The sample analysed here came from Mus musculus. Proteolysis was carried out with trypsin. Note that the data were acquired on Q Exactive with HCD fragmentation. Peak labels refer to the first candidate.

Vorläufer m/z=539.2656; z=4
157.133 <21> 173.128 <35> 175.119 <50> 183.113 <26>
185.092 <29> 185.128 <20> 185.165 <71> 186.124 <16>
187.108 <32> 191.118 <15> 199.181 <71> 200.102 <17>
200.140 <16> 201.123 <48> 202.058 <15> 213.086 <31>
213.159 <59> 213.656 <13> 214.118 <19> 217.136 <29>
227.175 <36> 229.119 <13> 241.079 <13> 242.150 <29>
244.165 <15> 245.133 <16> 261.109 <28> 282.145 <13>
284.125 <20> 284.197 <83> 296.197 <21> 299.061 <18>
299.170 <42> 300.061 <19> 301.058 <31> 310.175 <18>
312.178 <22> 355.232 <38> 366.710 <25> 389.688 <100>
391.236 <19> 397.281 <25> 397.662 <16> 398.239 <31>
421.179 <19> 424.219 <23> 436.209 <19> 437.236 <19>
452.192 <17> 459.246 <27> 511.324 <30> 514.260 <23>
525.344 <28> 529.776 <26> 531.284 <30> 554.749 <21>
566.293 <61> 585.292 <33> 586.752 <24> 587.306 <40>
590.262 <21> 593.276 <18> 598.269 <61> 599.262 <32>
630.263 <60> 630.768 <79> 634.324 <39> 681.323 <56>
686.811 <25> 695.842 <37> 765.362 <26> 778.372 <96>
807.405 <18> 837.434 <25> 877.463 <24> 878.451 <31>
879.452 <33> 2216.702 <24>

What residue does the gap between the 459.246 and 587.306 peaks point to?
gap=128.060; residue=glutamine (Q); residue mass=128.059

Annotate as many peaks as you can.
175.119 y1 +R | 312.178 y2 +H | 459.246 y3 +F | 587.306 y4 +Q | 436.209 y6(2+) +M(+15.99)H | 586.752 y9(2+) +GED | 630.263 y10(2+) +S | 686.811 y11(2+) +L | 227.175 b2 +IL | 355.232 b3 +Q | 525.344 b5 +VA | 807.405 y6-64 | 554.749 y9-64(2+) | 598.269 y10-64(2+) | 199.181 a2 | 630.768 y10(2+) iso1

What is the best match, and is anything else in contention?
  ILQVAQELSGEDM(+15.99)HQFHR [high]

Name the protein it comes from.
Translin-associated protein X (Tsnax, Q9QZE7), residues 101 to 118.

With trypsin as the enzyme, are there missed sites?
There are none.

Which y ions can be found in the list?
y1, y2, y3, y4, y6, y9, y10 and y11.